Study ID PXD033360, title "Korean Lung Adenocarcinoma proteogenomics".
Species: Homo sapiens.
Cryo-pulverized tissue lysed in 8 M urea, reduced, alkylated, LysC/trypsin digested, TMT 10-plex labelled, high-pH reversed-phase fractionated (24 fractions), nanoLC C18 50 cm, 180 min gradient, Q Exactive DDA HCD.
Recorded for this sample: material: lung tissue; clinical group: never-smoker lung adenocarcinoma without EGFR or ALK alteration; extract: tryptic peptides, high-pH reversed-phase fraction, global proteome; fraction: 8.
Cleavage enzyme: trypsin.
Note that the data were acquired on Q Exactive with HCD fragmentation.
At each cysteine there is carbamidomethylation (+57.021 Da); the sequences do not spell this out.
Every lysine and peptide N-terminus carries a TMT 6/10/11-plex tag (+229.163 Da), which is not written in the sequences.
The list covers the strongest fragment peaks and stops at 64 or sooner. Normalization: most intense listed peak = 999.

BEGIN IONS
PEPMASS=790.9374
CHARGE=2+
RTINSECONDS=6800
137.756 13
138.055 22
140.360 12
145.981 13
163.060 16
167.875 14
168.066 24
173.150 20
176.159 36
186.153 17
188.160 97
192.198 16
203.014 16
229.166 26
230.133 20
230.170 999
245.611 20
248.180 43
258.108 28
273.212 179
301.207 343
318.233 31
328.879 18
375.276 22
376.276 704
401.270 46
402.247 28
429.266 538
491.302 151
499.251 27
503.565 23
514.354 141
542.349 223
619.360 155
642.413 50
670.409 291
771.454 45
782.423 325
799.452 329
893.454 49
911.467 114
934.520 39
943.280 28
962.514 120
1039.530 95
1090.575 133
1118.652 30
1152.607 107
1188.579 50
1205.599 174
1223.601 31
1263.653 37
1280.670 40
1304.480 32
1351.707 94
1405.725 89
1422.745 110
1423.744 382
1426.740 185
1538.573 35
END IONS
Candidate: AQLQEYQDK
Est. probability: 99%
Mods: only the fixed ones | Molecular formula: C64[13C]8H115N15[15N]2O22 | Monoisotopic mass: 1579.8612 Da | Mass error: -0.6 ppm | Intensity explained: 77% | Bond coverage: 8 of 8 | From protein: Golgin subfamily B member 1 (GOLGB1, Q14789) | Protein positions: 2919-2927 | Protein's organism: Homo sapiens | Precursor neutral mass: 1579.860 Da | Residues whose order the peaks leave open: none
Identified fragments: whole tag (230.17) | y1 (376.28) | b2 (429.27) | b1 (301.21) | b5 (799.45) | y4 (782.42) | b4 (670.41) | b3 (542.35) | a1 (273.21) | b8 (1205.60) | y3 (619.36) | y2 (491.30) | a3 (514.35) | b7 (1090.58) | b6 (962.51) | y5 (911.47) | y7 (1152.61) | y6 (1039.53) | a4 (642.41) | b8-NH3 (1188.58) | y5-H2O (893.45) | a2 (401.27) | a5 (771.45) | y8 (1280.67) | a6 (934.52) | internal QE (258.11) | internal QLQE (499.25)